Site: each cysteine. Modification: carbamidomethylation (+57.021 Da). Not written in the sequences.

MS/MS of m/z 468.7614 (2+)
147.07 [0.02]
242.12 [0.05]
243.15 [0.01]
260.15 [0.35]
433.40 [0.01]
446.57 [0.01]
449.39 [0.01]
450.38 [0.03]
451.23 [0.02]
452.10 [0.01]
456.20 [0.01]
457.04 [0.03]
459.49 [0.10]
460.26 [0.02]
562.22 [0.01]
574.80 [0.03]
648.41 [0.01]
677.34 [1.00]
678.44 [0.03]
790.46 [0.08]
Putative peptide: YRELDLK (highly likely)
Chemical formula: C42H69N11O13
Monoisotopic mass: 935.5076 Da
Error: +0.7 ppm
Explained intensity: 88%
Cleavages seen: 2 of 6
Precursor neutral mass: 935.508 Da
Annotation: y1+ 147.07, y2-H2O+ 242.12, y2+ 260.15, precursor-H2O++ 459.49, b5+ 677.34, b5+ isotope 678.44, b6+ 790.46

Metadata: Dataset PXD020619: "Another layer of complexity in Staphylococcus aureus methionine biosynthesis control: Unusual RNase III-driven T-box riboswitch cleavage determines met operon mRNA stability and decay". Origin (species): Staphylococcus aureus subsp. aureus str. Newman. Digestion enzyme: trypsin. Fragmentation type: CID. MS2 resolution: low (0.5 m/z tolerance).